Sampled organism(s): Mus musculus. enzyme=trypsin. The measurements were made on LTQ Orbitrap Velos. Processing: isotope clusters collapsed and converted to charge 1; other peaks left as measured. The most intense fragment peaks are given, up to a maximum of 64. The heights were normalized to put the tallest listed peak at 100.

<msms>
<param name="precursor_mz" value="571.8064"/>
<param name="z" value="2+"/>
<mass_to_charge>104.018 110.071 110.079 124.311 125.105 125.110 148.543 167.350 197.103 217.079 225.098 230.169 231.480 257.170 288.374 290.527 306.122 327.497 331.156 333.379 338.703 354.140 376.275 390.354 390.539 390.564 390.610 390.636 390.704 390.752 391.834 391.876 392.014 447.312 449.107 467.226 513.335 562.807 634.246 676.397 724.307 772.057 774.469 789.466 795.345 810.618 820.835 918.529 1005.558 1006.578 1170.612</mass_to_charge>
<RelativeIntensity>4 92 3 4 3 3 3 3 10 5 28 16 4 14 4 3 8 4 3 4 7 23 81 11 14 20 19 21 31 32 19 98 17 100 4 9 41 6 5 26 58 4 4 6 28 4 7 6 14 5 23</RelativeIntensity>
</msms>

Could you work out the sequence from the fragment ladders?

Taking the precursor at m/z 571.8064 with its charge of 2+, we get a neutral mass of 1141.598 Da.

The y series goes from the C-terminus, and its starting value is water plus a proton (19.018):
y1 376.275: +357.257 = K(+229.16)
y2 513.335: +137.060 = H
y3 676.397: +163.062 = Y
y4 789.466: +113.069 = L/I
y6 1005.558: +216.092 = a gap consistent with D + T, or E + S
MH+ minus the last y ion: 137.05 = H

The b ions, taken from the N-terminus, build up from a proton (1.007):
b2 225.098: +224.091 = a gap consistent with H + S
b3 354.140: +129.042 = E
b4 467.226: +113.086 = L/I
Between the last b ion and the whole peptide (MH+ - H2O): 657.37 = a gap that this step does not resolve

From b 225.098, y 1005.558 and the neutral mass: 87.04 = S

Record: peptide HSEIYHK[+229.1629], matched; mass 1141.608 Da, calculated. Telling L from I takes more than these masses.

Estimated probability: 0.90
Peaks accounted for: imm(H) (110.071), a2 (197.103), b2 (225.098), tag ion (230.169), b3 (354.140), y1 (376.275), b4 (467.226), y2 (513.335), precursor-18^2 (562.807), y3 (676.397), y4 (789.466), y5 (918.529), y6 (1005.558)